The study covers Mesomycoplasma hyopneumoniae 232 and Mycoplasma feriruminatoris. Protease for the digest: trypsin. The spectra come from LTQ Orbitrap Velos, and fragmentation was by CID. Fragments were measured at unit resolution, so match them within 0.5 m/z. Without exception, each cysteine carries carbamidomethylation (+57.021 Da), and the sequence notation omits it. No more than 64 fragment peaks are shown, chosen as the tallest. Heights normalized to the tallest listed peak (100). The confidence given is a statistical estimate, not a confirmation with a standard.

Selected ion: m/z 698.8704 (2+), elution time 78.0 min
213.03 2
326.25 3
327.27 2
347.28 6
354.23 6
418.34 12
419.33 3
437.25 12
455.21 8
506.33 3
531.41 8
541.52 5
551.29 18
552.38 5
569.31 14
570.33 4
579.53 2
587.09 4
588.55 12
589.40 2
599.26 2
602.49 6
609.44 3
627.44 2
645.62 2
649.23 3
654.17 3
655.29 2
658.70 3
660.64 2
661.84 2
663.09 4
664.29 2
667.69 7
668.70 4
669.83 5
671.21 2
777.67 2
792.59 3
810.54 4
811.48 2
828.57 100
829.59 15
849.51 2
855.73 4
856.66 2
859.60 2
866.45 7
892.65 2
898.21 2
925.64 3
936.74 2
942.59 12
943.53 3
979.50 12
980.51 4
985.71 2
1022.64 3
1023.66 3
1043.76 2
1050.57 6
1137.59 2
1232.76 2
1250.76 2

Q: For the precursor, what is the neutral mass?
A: First m/z − 1.00728, then × 2: 1395.726 Da.

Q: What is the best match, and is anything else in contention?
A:
- [Gln->pyro-Glu]-QLETNPEAIASIK - very strong

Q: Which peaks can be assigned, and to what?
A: 828.57 y8, 551.29 b5-H2O, 829.59 y8+i, 569.31 b5, 942.59 y9, 418.34 y4, 437.25 b4-H2O, 979.50 b9, 531.41 y5, 455.21 b4, 866.45 b8, 602.49 y6, 354.23 b3, 1050.57 b10, 347.28 y3, 810.54 y8-H2O, 570.33 b5+i, 980.51 b9+i, 943.53 y9+i, 925.64 y9-NH3, 1022.64 a10, 326.25 a3, 419.33 y4+i, 849.51 b8-NH3, 1043.76 y10, 1137.59 b11, 1250.76 b12, 1232.76 b12-H2O

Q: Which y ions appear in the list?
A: y3, y4, y5, y6, y8, y9 and y10.

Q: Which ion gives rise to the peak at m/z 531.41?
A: The peak at m/z 531.41 is assigned to y5, which represents the last 5 residues (IASIK), charge 1+.

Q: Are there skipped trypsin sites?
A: No, none.